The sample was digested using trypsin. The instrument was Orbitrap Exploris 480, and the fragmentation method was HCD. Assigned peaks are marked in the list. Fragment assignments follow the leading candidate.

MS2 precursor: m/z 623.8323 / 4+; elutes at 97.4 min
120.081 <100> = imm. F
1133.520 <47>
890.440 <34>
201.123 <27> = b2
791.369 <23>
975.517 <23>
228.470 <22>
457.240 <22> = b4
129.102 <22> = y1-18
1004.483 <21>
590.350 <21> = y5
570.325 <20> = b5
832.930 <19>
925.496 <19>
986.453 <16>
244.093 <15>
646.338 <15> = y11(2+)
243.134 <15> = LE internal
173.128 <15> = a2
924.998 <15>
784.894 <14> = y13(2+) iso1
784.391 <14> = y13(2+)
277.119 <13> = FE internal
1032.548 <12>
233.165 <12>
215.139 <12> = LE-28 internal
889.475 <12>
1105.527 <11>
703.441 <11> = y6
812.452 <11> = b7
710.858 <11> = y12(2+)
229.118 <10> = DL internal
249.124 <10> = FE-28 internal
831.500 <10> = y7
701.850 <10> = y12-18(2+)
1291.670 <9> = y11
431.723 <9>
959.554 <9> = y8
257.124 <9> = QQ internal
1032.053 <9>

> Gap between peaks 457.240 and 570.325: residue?
The interval measures 113.085 and matches leucine or isoleucine (L/I), residue mass 113.084.

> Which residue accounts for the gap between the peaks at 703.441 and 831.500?
The interval measures 128.059 and matches glutamine (Q), residue mass 128.059.

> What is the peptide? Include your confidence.
  LSQQILELFETCQQQISDLKK (99%)

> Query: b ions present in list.
b2, b4, b5 and b7.

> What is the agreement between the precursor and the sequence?
Using the theoretical m/z of 623.8321, one obtains an error of +0.3 ppm.

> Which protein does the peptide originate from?
Poly(A) RNA polymerase GLD2 (TENT2, Q6PIY7), residues 156 to 176.